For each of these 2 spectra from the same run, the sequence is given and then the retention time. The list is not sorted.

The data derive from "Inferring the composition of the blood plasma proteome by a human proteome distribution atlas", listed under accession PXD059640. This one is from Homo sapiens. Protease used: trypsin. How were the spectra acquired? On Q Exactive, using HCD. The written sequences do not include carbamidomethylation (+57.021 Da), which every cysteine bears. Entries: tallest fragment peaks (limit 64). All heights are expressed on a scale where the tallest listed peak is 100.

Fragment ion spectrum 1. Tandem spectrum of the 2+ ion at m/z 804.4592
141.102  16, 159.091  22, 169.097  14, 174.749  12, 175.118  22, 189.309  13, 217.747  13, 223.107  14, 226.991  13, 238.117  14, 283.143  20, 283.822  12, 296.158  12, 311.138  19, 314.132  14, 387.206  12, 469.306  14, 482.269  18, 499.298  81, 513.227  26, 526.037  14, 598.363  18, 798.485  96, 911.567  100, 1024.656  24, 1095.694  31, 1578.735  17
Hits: {"APSEQALLSLVPVQR": "99%"}
Peak annotations: 911.567 [y8], 798.485 [y7], 499.298 [y4], 1095.694 [y10], 513.227 [b5], 1024.656 [y9], 175.118 [y1], 598.363 [y5], 482.269 [y4-NH3], 141.102 [a2], 169.097 [b2], 238.117 [b3-H2O]
Retention time: 82.3 min

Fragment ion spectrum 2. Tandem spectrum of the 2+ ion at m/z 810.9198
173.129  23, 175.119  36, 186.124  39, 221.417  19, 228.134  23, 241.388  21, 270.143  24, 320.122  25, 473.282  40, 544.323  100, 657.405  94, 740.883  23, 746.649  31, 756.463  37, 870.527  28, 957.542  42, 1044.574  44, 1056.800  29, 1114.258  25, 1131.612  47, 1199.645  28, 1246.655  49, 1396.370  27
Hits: {"LGGFDSSSNVLAGQLR": "99%"}
Peak annotations: 544.323 [y5], 657.405 [y6], 1246.655 [y12], 1131.612 [y11], 1044.574 [y10], 957.542 [y9], 473.282 [y4], 756.463 [y7], 175.119 [y1], 870.527 [y8], 320.122 [GFD internal], 228.134 [b3]
Retention time: 70.4 min